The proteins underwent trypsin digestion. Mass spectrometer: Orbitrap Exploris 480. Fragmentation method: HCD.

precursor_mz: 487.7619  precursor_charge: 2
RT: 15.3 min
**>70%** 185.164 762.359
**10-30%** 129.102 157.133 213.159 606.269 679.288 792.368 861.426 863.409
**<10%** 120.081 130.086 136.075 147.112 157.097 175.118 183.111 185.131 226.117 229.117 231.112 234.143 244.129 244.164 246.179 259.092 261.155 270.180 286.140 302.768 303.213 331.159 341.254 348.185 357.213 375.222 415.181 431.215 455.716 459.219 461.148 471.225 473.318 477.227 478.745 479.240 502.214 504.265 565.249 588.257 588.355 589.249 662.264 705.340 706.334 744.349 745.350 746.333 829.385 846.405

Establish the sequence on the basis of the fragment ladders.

The neutral mass of the precursor (m/z 487.7619, 2+) is 973.509 Da.

y series, read from the C-terminus, beginning at water plus a proton (19.018):
y1 147.112: +128.094 = K
y2 261.155: +114.043 = N
y3 348.185: +87.030 = S
y4 477.227: +129.042 = E
y5 606.269: +129.042 = E
y6 705.340: +99.071 = V
y7 762.359: +57.019 = G
y8 861.426: +99.067 = V
Last y ion to whole peptide (MH+): 113.09 = L/I

b series | from N-terminus | start H+ (1.007):
b2 213.159: +212.152 = maybe L/I + V; order not shown
b3 270.180: +57.021 = G

The matching sequence is IVGVEESNK, which has a calculated mass of 973.508 Da. These steps cannot tell L from I.

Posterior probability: 99%
Peak identities: 762.359 y7 | 185.164 a2 | 213.159 b2 | 861.426 y8 | 606.269 y5 | 129.102 y1-H2O | 348.185 y3 | 270.180 b3 | 477.227 y4 | 261.155 y2 | 147.112 y1 | 705.340 y6 | 157.097 VG internal | 259.092 EE internal | 130.086 y1-NH3 | 744.349 y7-H2O | 431.215 y8 2+ | 459.219 y4-H2O | 588.257 y5-H2O | 286.140 GVE internal | 244.129 y2-NH3 | 229.117 VE internal | 331.159 y3-NH3 | 415.181 GVEE internal | 479.240 prec-NH3 2+